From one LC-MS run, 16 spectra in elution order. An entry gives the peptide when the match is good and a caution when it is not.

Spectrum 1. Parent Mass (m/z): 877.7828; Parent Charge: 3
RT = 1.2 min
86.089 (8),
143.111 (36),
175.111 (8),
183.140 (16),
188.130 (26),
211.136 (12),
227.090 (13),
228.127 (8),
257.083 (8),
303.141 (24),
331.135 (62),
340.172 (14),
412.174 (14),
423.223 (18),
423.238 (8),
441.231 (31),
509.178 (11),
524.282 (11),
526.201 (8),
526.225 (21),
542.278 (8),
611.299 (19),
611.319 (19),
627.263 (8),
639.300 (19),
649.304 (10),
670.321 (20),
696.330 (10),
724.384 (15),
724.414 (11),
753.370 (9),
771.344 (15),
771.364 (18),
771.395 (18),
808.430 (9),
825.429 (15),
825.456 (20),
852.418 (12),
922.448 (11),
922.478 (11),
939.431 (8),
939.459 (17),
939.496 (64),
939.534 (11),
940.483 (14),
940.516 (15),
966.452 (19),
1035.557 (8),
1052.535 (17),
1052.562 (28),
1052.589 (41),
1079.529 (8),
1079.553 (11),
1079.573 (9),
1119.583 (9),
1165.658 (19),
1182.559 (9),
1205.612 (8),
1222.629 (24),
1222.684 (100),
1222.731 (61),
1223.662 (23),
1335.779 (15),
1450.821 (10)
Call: [+57.0215]-IC[+57.0215]PIETPEGQNIGLINTLSTFTR, long shot, 30% or [+57.0215]-IC[+57.0215]PIETPEGQNIGLLNTLSTFTR, long shot, 30% or IC[+57.0215]PIE[+57.0215]TPEGQNIGLINTLSTFTR, long shot, 5% or none of these, long shot, 35%
Matched peaks (top candidate): 423.238 y(3), 524.282 y(4), 526.225 internal-PEGQN, 611.319 y(5), 670.321 b(5), 724.414 y(6), 753.370 b(6)-H2O, 771.364 b(6), 808.430 y(7)-NH3, 825.456 y(7), 922.448 y(8)-NH3, 922.478 y(17)-NH3^2, 939.496 y(8), 1035.557 y(9)-NH3, 1052.562 y(9), 1165.658 y(10), 1182.559 b(10), 1222.629 y(22)-NH3^2, 1222.684 y(11), 1335.779 y(12)

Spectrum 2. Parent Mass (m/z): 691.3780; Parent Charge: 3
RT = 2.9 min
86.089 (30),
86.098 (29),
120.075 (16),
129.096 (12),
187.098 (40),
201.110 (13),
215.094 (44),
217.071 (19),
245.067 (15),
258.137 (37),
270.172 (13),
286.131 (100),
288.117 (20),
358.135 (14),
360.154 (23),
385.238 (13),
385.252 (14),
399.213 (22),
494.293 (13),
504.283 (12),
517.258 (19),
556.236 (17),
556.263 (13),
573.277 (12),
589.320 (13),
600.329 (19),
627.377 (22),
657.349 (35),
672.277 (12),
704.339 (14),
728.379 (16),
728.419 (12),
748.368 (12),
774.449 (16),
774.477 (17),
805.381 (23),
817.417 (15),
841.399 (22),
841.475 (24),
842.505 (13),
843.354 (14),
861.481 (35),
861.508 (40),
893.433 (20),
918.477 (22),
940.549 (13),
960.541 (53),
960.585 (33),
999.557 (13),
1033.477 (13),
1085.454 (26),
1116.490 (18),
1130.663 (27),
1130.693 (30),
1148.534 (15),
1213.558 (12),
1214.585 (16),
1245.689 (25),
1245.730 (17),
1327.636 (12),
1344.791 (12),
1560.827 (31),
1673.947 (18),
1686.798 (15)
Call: DVAILSEVDGIVSFGK[+57.0215]PIR, toss-up, 40% or none of these, toss-up, 60%
Matched peaks: 86.098 imm. L/I, 385.252 y(3), 494.293 b(5)-H2O, 728.379 b(7), 774.449 y(6), 861.481 y(7), 960.541 y(8), 1130.663 y(10), 1245.689 y(11), 1560.827 y(14)

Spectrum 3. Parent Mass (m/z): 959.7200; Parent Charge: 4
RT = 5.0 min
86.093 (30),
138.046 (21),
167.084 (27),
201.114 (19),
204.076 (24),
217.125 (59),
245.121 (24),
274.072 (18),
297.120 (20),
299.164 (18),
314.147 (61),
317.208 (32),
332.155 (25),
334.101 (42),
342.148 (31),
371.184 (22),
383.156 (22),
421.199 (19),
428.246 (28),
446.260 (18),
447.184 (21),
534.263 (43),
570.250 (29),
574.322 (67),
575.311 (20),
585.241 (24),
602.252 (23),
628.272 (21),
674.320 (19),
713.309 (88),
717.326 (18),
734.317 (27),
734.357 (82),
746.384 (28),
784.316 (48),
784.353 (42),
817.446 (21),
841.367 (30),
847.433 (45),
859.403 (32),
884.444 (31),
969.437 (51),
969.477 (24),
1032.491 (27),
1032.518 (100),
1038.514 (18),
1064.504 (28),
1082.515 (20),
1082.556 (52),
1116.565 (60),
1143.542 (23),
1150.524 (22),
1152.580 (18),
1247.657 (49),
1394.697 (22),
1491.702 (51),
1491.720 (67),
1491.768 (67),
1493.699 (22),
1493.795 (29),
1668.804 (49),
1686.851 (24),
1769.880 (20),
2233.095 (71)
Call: [+57.0215]-HFNEQAGKLPSVSFSVISMDLPFSQGQIC[+57.0215]GAEGIK, long shot, 35% or none of these, likely, 65%
Matched peaks: 314.147 internal-QGQ, 428.246 y(4)-H2O, 446.260 y(4), 574.322 y(6), 585.241 b(4), 713.309 b(5), 717.326 y(7)-NH3, 734.357 y(7), 746.384 y(14)^2, 784.353 b(6), 841.367 b(7), 847.433 y(8), 884.444 b(16)-H2O^2, 969.437 b(8), 969.477 y(18)^2, 1032.518 y(10), 1082.556 b(9), 1116.565 b(20)^2, 1143.542 y(11)-NH3, 1394.697 y(13), 1491.720 y(14), 1668.804 b(15)-H2O, 1686.851 b(15)

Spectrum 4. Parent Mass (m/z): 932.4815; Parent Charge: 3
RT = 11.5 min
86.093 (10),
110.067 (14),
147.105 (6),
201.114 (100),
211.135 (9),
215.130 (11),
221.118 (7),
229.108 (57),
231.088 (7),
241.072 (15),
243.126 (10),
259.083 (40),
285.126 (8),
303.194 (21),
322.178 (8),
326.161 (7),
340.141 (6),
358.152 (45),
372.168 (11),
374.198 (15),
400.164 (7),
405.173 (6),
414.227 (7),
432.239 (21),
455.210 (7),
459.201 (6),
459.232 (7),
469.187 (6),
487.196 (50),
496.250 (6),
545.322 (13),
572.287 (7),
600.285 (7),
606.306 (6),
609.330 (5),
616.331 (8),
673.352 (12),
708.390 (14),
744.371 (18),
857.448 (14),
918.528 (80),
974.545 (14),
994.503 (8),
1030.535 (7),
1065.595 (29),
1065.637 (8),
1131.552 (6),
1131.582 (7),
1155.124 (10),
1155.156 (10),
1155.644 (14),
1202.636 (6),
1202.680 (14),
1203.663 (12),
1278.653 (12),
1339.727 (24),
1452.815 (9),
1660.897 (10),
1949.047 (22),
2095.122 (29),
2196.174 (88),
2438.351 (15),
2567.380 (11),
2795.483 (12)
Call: N[+0.9840]LEEITFSSLHALHHFPLYIEGVK, very likely, 90%
Order not fixed by the main ion series: N1-L2, S8-L10, H11-A12, P17-L18, E21-K24
Matched peaks: 414.227 y(4)-H2O, 432.239 y(4), 469.187 b(4)-H2O, 487.196 b(4), 545.322 y(5), 600.285 b(5), 616.331 internal-PLYIE, 673.352 internal-PLYIEG, 708.390 y(6), 918.528 y(8), 974.545 y(17)^2, 1065.595 y(9), 1155.124 y(20)^2, 1202.636 y(10), 1339.727 y(11), 1452.815 y(12), 1660.897 y(14), 2095.122 y(18), 2196.174 y(19), 2567.380 y(22)

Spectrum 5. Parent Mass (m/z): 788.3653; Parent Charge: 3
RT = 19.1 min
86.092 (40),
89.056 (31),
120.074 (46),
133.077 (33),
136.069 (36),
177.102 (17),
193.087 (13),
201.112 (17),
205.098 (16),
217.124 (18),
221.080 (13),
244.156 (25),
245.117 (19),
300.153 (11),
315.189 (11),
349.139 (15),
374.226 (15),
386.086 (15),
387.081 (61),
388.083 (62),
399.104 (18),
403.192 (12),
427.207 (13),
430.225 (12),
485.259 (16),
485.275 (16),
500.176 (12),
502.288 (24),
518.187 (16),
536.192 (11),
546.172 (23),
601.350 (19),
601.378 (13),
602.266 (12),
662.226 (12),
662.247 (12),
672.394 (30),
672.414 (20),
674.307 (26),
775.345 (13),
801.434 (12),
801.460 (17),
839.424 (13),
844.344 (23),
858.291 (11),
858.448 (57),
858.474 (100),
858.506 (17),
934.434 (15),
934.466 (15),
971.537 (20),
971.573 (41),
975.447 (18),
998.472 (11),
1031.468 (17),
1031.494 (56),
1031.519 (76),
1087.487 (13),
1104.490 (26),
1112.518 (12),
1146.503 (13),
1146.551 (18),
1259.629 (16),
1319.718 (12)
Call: DPNN[+0.9840]GYISLEIDPFLEDDAPK, likely, 75% or DPN[+0.9840]NGYISLEIDPFLEDDAPK, long shot, 10%
Matched peaks (top candidate): 430.225 y(4), 662.247 b(6), 674.307 y(6), 775.345 b(7), 844.344 b(8)-H2O, 934.466 y(8), 975.447 b(9), 1031.494 y(9), 1087.487 b(10)-NH3, 1104.490 b(10), 1146.551 y(10), 1259.629 y(11)

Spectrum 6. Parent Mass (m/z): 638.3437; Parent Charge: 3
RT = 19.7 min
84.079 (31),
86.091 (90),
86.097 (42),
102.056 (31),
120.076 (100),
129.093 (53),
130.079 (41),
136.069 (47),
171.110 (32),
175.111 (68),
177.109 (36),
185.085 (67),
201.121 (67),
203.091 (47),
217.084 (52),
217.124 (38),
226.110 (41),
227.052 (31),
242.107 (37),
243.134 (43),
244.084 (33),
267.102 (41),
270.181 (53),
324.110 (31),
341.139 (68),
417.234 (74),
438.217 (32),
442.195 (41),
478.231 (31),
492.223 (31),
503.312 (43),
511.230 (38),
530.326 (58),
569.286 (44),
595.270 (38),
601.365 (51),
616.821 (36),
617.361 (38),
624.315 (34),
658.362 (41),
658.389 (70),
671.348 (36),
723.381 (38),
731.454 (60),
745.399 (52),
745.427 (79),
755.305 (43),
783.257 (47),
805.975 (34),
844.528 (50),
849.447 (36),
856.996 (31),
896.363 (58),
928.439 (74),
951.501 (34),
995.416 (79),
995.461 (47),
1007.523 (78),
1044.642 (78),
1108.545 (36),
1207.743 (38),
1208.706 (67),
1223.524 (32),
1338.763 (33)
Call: unknown

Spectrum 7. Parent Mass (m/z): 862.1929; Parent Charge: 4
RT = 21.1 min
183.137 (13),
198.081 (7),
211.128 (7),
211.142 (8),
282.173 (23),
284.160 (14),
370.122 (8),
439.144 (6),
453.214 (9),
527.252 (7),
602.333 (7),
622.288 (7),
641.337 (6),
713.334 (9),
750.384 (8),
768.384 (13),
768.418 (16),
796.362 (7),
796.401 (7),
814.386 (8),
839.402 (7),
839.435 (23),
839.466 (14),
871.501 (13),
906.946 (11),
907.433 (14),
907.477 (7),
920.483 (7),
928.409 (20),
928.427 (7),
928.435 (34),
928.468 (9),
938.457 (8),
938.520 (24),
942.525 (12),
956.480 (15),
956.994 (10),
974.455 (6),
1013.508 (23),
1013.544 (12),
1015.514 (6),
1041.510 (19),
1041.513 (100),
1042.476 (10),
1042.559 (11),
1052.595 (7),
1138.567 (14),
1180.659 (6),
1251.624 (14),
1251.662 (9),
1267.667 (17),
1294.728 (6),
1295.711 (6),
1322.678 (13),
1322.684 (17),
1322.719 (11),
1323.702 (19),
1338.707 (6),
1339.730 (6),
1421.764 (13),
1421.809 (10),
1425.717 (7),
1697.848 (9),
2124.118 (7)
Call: AN[-17.0265]GRAPYTDLPIAVLVNGGSASASEIVAGALQDHK, long shot, 35% or none of these, likely, 65%
Matched peaks: 453.214 b(5), 527.252 y(4), 713.334 b(7), 750.384 y(7)-H2O, 768.418 b(15)^2, 796.362 b(8)-H2O, 814.386 b(8), 839.435 y(8), 920.483 y(9)-H2O, 938.520 y(9), 1042.476 b(10), 1267.667 y(12), 1338.707 y(13), 1425.717 y(14), 1697.848 y(18)

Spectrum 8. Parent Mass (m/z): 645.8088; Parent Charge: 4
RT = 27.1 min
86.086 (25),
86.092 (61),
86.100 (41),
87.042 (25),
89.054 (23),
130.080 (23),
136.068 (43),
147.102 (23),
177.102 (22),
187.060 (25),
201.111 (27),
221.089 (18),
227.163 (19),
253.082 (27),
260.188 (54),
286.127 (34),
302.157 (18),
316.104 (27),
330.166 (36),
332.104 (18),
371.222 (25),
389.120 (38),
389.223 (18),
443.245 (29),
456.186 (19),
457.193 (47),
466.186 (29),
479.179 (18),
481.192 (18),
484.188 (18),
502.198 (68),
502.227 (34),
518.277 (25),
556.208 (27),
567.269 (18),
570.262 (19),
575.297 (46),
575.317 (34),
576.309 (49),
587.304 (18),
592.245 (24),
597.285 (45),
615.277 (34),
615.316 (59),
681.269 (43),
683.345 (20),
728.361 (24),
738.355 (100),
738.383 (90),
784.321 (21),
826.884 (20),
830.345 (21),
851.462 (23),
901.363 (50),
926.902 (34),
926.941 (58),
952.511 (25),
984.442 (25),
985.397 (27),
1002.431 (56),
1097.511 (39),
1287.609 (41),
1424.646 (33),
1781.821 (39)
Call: LGDTDLIAEVEH[+57.0215]DYTIYGEELK, toss-up, 40% or LGDTDLIAEVEHD[+57.0215]YTIYGEELK, long shot, 30% or none of these, long shot, 30%
Matched peaks (top candidate): 332.104 internal-DTD, 371.222 y(3)-H2O, 443.245 internal-TDLI, 518.277 y(4), 575.297 y(5), 597.285 b(6)-H2O, 728.361 b(7), 738.355 y(6), 826.884 y(13)^2, 851.462 y(7), 926.941 y(15)^2, 952.511 y(8), 1097.511 y(18)^2, 1424.646 y(11), 1781.821 y(14)

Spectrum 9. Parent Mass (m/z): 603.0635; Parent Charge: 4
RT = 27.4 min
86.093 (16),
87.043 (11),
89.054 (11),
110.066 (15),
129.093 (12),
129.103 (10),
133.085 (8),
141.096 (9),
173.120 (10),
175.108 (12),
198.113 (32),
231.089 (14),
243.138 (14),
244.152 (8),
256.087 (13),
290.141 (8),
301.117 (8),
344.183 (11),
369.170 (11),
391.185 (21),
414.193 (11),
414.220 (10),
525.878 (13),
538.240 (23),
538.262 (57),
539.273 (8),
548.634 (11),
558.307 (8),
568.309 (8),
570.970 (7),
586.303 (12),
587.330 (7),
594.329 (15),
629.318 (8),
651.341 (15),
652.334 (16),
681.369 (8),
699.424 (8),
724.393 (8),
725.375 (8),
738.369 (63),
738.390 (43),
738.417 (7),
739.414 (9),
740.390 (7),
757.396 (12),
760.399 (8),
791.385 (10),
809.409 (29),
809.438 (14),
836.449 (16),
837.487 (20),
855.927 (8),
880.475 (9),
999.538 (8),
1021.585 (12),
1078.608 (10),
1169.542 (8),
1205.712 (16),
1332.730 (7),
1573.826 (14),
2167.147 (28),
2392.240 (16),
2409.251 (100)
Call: [+57.0215]-GKTELIHYIKSC[+57.0215]LASLFTDR, toss-up, 55% or GK[+57.0215]TELIHYIKSC[+57.0215]LASLFTDR, long shot, 15% or none of these, long shot, 30%
Matched peaks (top candidate): 290.141 y(2), 391.185 y(3), 538.262 y(4), 568.309 b(5)-H2O, 570.970 y(14)^3, 651.341 y(5), 738.369 y(6), 791.385 y(7)-H2O, 809.409 y(7), 836.449 b(7), 855.927 y(14)^2, 999.538 b(8), 1169.542 y(10), 1573.826 y(13), 2167.147 y(18), 2409.251 prec

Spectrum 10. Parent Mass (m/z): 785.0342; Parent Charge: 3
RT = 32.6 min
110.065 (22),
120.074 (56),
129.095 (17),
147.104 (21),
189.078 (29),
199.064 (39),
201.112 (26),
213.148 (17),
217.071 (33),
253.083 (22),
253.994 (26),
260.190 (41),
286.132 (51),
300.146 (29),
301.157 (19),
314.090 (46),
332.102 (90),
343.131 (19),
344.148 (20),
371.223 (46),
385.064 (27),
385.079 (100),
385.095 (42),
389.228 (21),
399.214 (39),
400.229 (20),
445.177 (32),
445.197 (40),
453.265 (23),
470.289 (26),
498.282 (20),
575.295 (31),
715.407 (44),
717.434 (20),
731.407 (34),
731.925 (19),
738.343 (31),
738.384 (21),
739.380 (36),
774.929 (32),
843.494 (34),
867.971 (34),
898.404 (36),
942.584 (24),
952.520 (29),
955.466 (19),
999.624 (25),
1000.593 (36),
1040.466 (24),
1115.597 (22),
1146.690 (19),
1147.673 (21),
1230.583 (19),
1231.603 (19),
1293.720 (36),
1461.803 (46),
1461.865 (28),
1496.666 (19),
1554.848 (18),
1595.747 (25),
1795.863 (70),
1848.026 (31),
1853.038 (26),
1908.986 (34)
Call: DTDLIAEVEHDYTIYGEELK, very likely, 90%
Order not fixed by the main ion series: D1-D3, A6-E7, E9-H10, D11-Y15, G16-K20
Matched peaks: 314.090 b(3)-H2O, 332.102 b(3), 371.223 y(3)-H2O, 445.197 b(4), 575.295 y(5), 898.404 y(15)^2, 1230.583 y(10), 1496.666 y(12), 1595.747 y(13), 1795.863 y(15)

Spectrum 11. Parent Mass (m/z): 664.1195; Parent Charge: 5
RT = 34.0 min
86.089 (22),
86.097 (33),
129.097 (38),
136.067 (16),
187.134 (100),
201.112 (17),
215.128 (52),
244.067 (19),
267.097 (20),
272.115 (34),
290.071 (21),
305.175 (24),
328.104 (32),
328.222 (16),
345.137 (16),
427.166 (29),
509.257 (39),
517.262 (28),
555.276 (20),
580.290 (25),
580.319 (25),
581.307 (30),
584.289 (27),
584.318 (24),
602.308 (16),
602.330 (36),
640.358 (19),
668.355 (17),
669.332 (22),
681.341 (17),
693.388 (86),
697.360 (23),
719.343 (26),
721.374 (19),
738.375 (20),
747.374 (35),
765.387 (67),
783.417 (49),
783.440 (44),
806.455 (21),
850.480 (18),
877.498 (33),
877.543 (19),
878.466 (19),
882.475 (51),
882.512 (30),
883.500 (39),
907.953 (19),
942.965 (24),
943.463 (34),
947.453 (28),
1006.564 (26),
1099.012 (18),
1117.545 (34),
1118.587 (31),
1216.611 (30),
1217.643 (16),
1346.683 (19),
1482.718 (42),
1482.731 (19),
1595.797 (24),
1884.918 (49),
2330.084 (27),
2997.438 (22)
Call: RVSSATYITGDDDKDLASADDIEALIASFGAK as its M+1 isotope, very likely, 90%
Order not fixed by the main ion series: R1-T6, T9-D21, A24-L25, A27-K32
Matched peaks: 86.097 imm. L/I, 580.319 y(6), 584.318 b(6)-H2O, 602.330 b(6), 693.388 y(7), 747.374 b(7)-H2O, 765.387 b(7), 850.480 a(8), 877.498 y(9), 878.466 b(8), 1006.564 y(10), 1099.012 b(21)^2, 1217.643 y(12)-NH3

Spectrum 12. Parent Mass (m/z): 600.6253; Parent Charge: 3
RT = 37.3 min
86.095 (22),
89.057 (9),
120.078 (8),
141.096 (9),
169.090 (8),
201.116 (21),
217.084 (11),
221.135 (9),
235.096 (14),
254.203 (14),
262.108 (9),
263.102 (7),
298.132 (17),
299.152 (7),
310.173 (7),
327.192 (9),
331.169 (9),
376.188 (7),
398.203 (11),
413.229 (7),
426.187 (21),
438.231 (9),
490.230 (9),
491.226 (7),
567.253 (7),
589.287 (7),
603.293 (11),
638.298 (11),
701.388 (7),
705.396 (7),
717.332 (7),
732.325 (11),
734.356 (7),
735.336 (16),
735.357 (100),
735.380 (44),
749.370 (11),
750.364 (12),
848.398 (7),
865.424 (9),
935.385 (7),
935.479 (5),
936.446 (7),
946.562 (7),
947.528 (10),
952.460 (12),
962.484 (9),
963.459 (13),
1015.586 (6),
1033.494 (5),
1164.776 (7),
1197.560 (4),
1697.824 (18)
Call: DIFNLFN[+0.9840]SIPAEQYK, likely, 80% or DIFNLFNSIPAEQYK as its M+1 isotope, long shot, 10% or DIFN[+0.9840]LFNSIPAEQYK, long shot, 5%
Matched peaks (top candidate): 86.095 imm. L/I, 310.173 y(2), 376.188 b(3), 438.231 y(3), 490.230 b(4), 735.357 y(6), 848.398 b(7)-NH3, 865.424 b(7), 935.479 y(8), 952.460 b(8), 1033.494 y(9)-NH3, 1197.560 y(10)

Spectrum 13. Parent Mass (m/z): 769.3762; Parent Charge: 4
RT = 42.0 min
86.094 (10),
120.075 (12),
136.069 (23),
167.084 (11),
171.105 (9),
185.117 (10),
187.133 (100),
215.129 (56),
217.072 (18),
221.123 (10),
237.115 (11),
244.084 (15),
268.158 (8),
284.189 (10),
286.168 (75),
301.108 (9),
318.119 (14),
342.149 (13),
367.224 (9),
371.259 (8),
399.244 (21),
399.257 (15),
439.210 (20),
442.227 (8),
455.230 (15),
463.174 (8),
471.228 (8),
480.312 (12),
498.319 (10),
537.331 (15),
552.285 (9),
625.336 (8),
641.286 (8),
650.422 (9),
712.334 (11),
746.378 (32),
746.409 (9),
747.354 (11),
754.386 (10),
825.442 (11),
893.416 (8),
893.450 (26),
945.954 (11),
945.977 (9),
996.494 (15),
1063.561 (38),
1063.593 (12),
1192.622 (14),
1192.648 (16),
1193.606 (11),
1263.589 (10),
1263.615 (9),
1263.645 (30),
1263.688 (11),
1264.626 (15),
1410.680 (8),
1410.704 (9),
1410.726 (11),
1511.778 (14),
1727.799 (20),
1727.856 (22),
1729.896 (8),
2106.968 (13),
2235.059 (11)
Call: TIALVGLGDQDTYSETFAEGIFH[+57.0215]IYEK, toss-up, 55% or TIALVGLGDQDTYSETFAEGIFHIYE[+57.0215]K, long shot, 15% or none of these, long shot, 30%
Matched peaks (top candidate): 86.094 imm. L/I, 399.257 b(4), 439.210 y(3), 480.312 b(5)-H2O, 498.319 b(5), 537.331 b(6)-H2O, 650.422 b(7)-H2O, 746.378 y(5), 893.450 y(6), 945.954 y(15)^2, 1063.561 y(8), 1192.622 y(9), 1263.645 y(10), 1410.704 y(11), 1511.778 y(12), 1727.856 y(14), 2106.968 y(17), 2235.059 y(18)

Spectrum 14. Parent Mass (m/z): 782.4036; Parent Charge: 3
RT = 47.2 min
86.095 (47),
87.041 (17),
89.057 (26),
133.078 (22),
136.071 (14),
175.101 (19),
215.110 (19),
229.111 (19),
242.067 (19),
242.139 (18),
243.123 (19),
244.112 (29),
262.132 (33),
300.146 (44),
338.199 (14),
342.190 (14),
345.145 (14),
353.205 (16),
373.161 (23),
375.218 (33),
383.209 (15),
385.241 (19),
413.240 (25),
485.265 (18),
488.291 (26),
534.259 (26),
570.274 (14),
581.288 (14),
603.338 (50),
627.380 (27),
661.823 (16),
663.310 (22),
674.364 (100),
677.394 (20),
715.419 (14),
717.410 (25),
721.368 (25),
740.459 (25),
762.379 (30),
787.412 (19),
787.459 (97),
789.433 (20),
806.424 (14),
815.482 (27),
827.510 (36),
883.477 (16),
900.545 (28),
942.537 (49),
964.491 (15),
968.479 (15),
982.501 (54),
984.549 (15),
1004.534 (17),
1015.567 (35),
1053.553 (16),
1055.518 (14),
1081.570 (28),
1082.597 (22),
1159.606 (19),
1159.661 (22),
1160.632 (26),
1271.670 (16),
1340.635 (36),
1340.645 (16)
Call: [+57.0215]-IQLDMVSWGVGSDLLADIIDK, long shot, 30% or none of these, likely, 70%
Matched peaks: 86.095 imm. L/I, 375.218 y(3), 413.240 internal-DLLA, 603.338 y(5), 674.364 y(6), 787.459 y(7), 900.545 y(8), 1015.567 y(9), 1159.606 y(11)

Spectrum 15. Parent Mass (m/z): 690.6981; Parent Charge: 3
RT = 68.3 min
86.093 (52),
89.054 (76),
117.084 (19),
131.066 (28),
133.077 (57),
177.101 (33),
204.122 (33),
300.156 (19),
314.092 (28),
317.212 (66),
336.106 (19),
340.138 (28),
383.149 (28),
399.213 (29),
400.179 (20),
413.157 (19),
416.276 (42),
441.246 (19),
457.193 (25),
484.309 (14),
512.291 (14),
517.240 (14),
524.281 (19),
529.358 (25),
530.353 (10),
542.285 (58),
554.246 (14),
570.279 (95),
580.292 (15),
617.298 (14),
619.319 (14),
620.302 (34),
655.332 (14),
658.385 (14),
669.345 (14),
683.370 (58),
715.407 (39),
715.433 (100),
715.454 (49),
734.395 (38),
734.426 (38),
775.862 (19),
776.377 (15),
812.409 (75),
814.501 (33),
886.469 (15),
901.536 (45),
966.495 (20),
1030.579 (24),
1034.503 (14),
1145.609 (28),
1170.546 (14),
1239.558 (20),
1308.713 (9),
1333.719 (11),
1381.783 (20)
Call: [+57.0215]-INDGILELDESVGELVLGK, likely, 65% or none of these, long shot, 35%
Matched peaks: 300.156 internal-GEL, 383.149 b(3)-NH3, 400.179 b(3), 570.279 b(5), 683.370 b(6), 715.433 y(7), 812.409 b(7), 814.501 y(8), 901.536 y(9), 1030.579 y(10), 1145.609 y(11), 1239.558 b(11)-NH3

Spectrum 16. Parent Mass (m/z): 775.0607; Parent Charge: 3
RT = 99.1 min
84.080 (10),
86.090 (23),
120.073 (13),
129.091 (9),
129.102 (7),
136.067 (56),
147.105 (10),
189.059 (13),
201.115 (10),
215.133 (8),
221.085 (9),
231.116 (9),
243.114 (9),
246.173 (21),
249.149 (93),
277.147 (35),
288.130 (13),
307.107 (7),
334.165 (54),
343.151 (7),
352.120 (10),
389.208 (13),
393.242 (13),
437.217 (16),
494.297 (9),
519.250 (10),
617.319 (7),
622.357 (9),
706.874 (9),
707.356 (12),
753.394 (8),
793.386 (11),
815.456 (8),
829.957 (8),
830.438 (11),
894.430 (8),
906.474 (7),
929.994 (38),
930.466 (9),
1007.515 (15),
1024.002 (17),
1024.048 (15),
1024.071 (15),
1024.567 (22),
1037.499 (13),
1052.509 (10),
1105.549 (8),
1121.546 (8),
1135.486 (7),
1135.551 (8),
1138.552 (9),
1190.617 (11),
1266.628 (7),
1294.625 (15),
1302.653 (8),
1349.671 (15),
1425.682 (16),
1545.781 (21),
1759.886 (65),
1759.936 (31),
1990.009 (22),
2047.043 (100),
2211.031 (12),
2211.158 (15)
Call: LYGMVTLDQIH[+57.0215]EIMQTFVK, toss-up, 45% or LYGMVTLDQIHE[+57.0215]IMQTFVK, long shot, 10% or LYGMVTLD[+57.0215]QIHEIMQTFVK, long shot, 10% or none of these, long shot, 35%
Matched peaks (top candidate): 84.080 imm. K-NH3, 129.102 y(1)-H2O, 393.242 y(3), 494.297 y(4), 622.357 y(5), 706.874 y(11)-H2O^2, 707.356 y(11)-NH3^2, 753.394 y(6), 929.994 y(15)^2, 1024.002 y(17)^2, 1105.549 y(18)^2, 1545.781 y(12), 1759.886 y(14), 1990.009 y(16), 2047.043 y(17)

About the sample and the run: Sample details: organism: Helicobacter pylori. Proteolysis: trypsin.